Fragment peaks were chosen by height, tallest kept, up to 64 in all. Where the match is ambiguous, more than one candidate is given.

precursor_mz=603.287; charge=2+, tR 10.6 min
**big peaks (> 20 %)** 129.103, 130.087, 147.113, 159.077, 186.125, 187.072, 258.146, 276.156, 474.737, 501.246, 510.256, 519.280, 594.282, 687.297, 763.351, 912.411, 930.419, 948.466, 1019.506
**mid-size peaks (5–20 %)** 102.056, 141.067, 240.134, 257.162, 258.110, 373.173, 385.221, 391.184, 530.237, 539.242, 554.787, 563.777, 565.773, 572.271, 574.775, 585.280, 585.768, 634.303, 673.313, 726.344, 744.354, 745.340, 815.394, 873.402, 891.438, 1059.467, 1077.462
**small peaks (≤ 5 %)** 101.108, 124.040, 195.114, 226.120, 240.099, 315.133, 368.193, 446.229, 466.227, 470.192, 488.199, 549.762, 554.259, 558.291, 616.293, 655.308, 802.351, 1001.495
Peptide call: GEAGKEDKDEK, 0.99
Modified residues: none
Intensity explained: 86%
Bonds covered: 10 of 10
Stretches of unproven order: none
Assigned peaks: 101.108 [Imm-K], 102.056 [Imm-E], 129.103 [y1-H2O], 130.087 [y1-NH3], 147.113 [y1], 159.077 [a2], 186.125 [int GK], 187.072 [b2], 240.099 [b3-H2O], 257.162 [int AGK], 258.110 [b3], 258.146 [y2-H2O], 276.156 [y2], 315.133 [b4], 373.173 [y3-H2O], 391.184 [y3], 446.229 [y7++], 466.227 [y8-NH3++], 474.737 [y8++], 488.199 [int EDKD], 501.246 [y9-H2O++], 510.256 [y9++], 519.280 [y4], 530.237 [b10++], 554.259 [b6-H2O], 565.773 [y10-H2O++], 572.271 [b6], 574.775 [y10++], 594.282 [precursor-H2O++], 616.293 [y5-H2O], 634.303 [y5], 687.297 [b7], 745.340 [y6-H2O], 763.351 [y6], 815.394 [b8], 891.438 [y7], 912.411 [b9-H2O], 930.419 [b9], 948.466 [y8], 1001.495 [y9-H2O], 1019.506 [y9], 1059.467 [b10]

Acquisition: Source organism: Homo sapiens. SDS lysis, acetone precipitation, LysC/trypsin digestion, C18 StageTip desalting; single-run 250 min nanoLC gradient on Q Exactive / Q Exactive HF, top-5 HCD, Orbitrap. Recorded for this sample: material: cell line; strain: A2780. The peptides result from digestion with trypsin. How were the ions fragmented? By HCD.